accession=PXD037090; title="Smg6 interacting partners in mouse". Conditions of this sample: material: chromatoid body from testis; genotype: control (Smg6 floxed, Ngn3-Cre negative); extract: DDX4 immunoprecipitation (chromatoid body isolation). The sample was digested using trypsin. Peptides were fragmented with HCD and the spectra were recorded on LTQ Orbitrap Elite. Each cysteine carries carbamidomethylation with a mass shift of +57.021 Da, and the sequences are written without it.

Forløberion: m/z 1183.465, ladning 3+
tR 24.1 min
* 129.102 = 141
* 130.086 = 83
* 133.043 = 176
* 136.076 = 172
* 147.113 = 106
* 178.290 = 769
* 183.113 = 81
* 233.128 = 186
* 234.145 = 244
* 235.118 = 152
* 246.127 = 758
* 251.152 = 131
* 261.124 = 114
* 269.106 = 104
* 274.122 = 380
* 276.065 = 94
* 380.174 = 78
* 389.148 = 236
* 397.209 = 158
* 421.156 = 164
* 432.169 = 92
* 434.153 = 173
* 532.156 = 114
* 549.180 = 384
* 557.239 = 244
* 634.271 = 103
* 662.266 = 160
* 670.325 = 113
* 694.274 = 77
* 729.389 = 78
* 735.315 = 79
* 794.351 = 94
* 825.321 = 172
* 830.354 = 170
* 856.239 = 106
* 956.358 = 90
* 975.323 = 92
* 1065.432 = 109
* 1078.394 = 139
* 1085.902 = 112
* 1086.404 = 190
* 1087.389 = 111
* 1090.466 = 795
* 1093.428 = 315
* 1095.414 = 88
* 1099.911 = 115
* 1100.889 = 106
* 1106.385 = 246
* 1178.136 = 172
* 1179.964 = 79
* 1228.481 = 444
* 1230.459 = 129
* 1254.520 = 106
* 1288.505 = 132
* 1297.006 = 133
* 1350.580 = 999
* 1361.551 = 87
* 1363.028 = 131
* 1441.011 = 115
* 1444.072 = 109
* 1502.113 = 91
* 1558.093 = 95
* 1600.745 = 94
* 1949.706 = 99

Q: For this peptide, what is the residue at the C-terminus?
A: Lysine (K).

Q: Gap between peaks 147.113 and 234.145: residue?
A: A residue mass of 87.032, that of serine (S), matches the observed gap of 87.032.

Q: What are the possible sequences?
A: CLCDLYMHPYCCCDLHPYPYCLCYSK - 0.99

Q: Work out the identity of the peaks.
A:
* 147.113 = y1
* 234.145 = y2
* 397.209 = y3
* 557.239 = y4
* 670.325 = y5
* 830.354 = y6
* 1090.466 = y8
* 1350.580 = y10
* 1600.745 = y12
* 1179.964 = y17^2
* 1228.481 = y18^2
* 1297.006 = y19^2
* 1444.072 = y21^2
* 274.122 = b2
* 434.153 = b3
* 549.180 = b4
* 662.266 = b5
* 825.321 = b6
* 956.358 = b7
* 1093.428 = b8
* 1099.911 = b16^2
* 129.102 = y1-18
* 130.086 = y1-17
* 735.315 = y11-18^2
* 1288.505 = y19-17^2
* 133.043 = a1
* 246.127 = a2
* 634.271 = a5
* 1065.432 = a8
* 233.128 = PY-28 internal
* 235.118 = HP internal
* 251.152 = LH internal
* 261.124 = PY internal
* 269.106 = MH internal
* 276.065 = CD internal
* 389.148 = LCD internal
* 421.156 = PYC internal
* 432.169 = YMH internal
* 794.351 = PYPYCL internal
* 856.239 = PYCCCD internal
* 136.076 = Imm-Y

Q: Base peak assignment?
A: The signal at m/z 1350.580 corresponds to y10, namely the last 10 residues (PYPYCLCYSK), charge 1+.